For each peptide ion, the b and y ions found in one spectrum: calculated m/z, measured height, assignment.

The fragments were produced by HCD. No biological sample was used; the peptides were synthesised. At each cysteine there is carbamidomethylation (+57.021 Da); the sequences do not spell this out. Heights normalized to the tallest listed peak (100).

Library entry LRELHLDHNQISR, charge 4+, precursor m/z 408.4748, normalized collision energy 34
175.119, int 27 [y1]
200.121, int 1 [b3++]
262.151, int 100 [y2]
270.192, int 10 [b2]
293.168, int 2 [b7+++]
325.193, int 21 [b5++]
338.854, int 8 [b8+++]
373.860, int 3 [y9+++]
375.235, int 53 [y3]
376.868, int 19 [b9+++]
377.701, int 12 [y6++]
381.735, int 3 [b6++]
399.235, int 32 [b3]
419.555, int 4 [b10+++]
435.215, int 7 [y7++]
439.248, int 38 [b7++]
486.260, int 21 [b12+++]
491.757, int 6 [y8++]
503.294, int 20 [y4]
507.778, int 28 [b8++]
512.319, int 28 [b4]
560.286, int 3 [y9++]
564.799, int 13 [b9++]
617.337, int 15 [y5]
628.828, int 2 [b10++]
649.378, int 17 [b5]
754.395, int 3 [y6]
762.462, int 8 [b6]
869.422, int 2 [y7]
877.489, int 29 [b7]

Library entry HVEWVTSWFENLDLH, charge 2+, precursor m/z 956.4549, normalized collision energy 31
156.077, int 91 [y1]
237.135, int 100 [b2]
269.161, int 35 [y2]
366.177, int 32 [b3]
384.188, int 16 [y3]
497.272, int 9 [y4]
552.257, int 28 [b4]
611.315, int 17 [y5]
651.325, int 30 [b5]
740.357, int 10 [y6]
752.373, int 9 [b6]
839.405, int 8 [b7]
887.426, int 13 [y7]
1025.484, int 8 [b8]
1073.505, int 8 [y8]
1160.537, int 11 [y9]
1172.552, int 5 [b9]
1261.585, int 23 [y10]
1301.595, int 4 [b10]
1360.653, int 9 [y11]
1415.638, int 3 [b11]
1528.722, int 2 [b12]
1546.733, int 7 [y12]
1643.749, int 3 [b13]
1675.775, int 11 [y13]
1756.833, int 3 [b14]

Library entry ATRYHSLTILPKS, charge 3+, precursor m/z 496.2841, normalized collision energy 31
106.050, int 5 [y1]
173.092, int 10 [b2]
234.145, int 11 [y2]
315.161, int 25 [b5++]
331.198, int 73 [y3]
358.677, int 69 [b6++]
415.219, int 30 [b7++]
444.282, int 14 [y4]
465.743, int 100 [b8++]
492.257, int 5 [b4]
522.285, int 45 [b9++]
578.827, int 19 [b10++]
579.830, int 5 [y10++]
629.315, int 27 [b5]
658.413, int 14 [y6]
716.347, int 10 [b6]
829.432, int 7 [b7]
930.479, int 16 [b8]
1043.563, int 12 [b9]

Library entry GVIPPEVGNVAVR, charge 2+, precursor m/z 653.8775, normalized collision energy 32
157.097, int 2 [b2]
175.119, int 2 [y1]
270.181, int 2 [b3]
470.764, int 18 [y9++]
519.291, int 100 [y10++]
615.357, int 4 [y6]
714.426, int 6 [y7]
843.468, int 4 [y8]
940.521, int 17 [y9]
1037.574, int 24 [y10]

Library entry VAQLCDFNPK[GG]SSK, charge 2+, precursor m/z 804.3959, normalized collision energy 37
147.113, int 7 [y1]
171.113, int 19 [b2]
234.145, int 6 [y2]
299.171, int 46 [b3]
321.177, int 14 [y3]
412.255, int 4 [b4]
563.315, int 7 [y4]
660.367, int 100 [y5]
774.410, int 18 [y6]
921.479, int 17 [y7]
1036.506, int 19 [y8]
1196.536, int 26 [y9]
1309.620, int 15 [y10]

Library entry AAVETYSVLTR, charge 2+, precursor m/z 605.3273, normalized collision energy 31
143.081, int 29 [b2]
175.119, int 5 [y1]
242.150, int 27 [b3]
276.167, int 9 [y2]
371.193, int 8 [b4]
389.251, int 17 [y3]
472.240, int 3 [b5]
488.319, int 14 [y4]
575.351, int 44 [y5]
738.414, int 55 [y6]
839.462, int 100 [y7]
968.505, int 99 [y8]
1067.573, int 18 [y9]

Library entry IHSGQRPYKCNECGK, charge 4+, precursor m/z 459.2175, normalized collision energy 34
147.113, int 33 [y1]
204.134, int 53 [y2]
251.150, int 91 [b2]
338.182, int 9 [b3]
364.165, int 59 [y3]
493.208, int 32 [y4]
499.563, int 24 [y12+++]
528.573, int 100 [y13+++]
574.260, int 73 [y14+++]
578.250, int 20 [y9++]
607.250, int 47 [y5]
656.300, int 11 [y10++]
720.330, int 17 [y11++]
748.840, int 26 [y12++]
767.281, int 51 [y6]
792.356, int 61 [y13++]
895.376, int 12 [y7]

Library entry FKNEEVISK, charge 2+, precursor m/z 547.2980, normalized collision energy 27
147.113, int 16 [y1]
234.145, int 25 [y2]
276.171, int 39 [b2]
347.229, int 10 [y3]
390.214, int 3 [b3]
446.297, int 5 [y4]
473.764, int 43 [y8++]
519.256, int 18 [b4]
575.340, int 9 [y5]
648.299, int 4 [b5]
704.383, int 14 [y6]
747.367, int 7 [b6]
818.425, int 100 [y7]
860.451, int 11 [b7]
946.520, int 3 [y8]
947.483, int 6 [b8]

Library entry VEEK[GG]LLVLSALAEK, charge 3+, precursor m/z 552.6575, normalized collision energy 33
147.113, int 6 [y1]
229.118, int 19 [b2]
276.155, int 10 [y2]
347.193, int 20 [y3]
357.195, int 3 [b5++]
358.161, int 3 [b3]
366.219, int 5 [y7++]
413.737, int 5 [b6++]
460.277, int 17 [y4]
463.271, int 2 [b7++]
531.314, int 25 [y5]
600.299, int 7 [b4]
618.346, int 100 [y6]
649.906, int 2 [y11++]
713.383, int 27 [b5]
731.430, int 84 [y7]
826.467, int 36 [b6]
830.498, int 35 [y8]
925.535, int 18 [b7]
943.582, int 7 [y9]
1056.666, int 4 [y10]

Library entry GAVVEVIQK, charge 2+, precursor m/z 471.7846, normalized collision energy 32
129.066, int 17 [b2]
147.113, int 16 [y1]
228.134, int 55 [b3]
275.171, int 33 [y2]
327.203, int 5 [b4]
358.221, int 4 [y6++]
388.255, int 30 [y3]
407.755, int 1 [y7++]
456.245, int 6 [b5]
487.324, int 31 [y4]
555.314, int 2 [b6]
616.366, int 89 [y5]
715.435, int 100 [y6]
814.503, int 17 [y7]

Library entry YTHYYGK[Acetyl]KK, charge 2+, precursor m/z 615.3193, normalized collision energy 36
147.113, int 36 [y1]
275.208, int 35 [y2]
402.177, int 52 [b3]
445.313, int 10 [y3]
483.264, int 80 [y7++]
502.335, int 30 [y4]
533.788, int 16 [y8++]
565.241, int 8 [b4]
665.398, int 79 [y5]
828.461, int 100 [y6]
955.431, int 7 [b7]
965.520, int 30 [y7]

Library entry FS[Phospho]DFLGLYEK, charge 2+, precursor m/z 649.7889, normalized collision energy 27
147.113, int 18 [y1]
276.155, int 14 [y2]
315.074, int 11 [b2]
430.101, int 6 [b3]
439.219, int 38 [y3]
552.303, int 14 [y4]
577.169, int 5 [b4]
609.324, int 100 [y5]
722.408, int 47 [y6]
869.477, int 34 [y7]
984.504, int 30 [y8]
1151.502, int 19 [y9]

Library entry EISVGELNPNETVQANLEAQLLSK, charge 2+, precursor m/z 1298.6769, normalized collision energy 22
234.145, int 12 [y2]
347.229, int 14 [y3]
460.313, int 12 [y4]
588.372, int 14 [y5]
615.298, int 10 [b6]
659.409, int 20 [y6]
728.383, int 26 [b7]
788.451, int 14 [y7]
842.425, int 55 [b8]
877.968, int 6 [y16++]
901.535, int 11 [y8]
934.989, int 5 [y17++]
1015.578, int 23 [y9]
1056.053, int 5 [y19++]
1084.563, int 49 [y20++]
1086.615, int 21 [y10]
1134.098, int 26 [y21++]
1177.614, int 62 [y22++]
1182.564, int 12 [b11]
1214.674, int 48 [y11]
1283.611, int 6 [b12]
1313.742, int 15 [y12]
1382.680, int 11 [b13]
1414.790, int 25 [y13]
1510.738, int 11 [b14]
1581.776, int 4 [b15]
1754.928, int 100 [y16]
1868.971, int 29 [y17]
1982.055, int 10 [y18]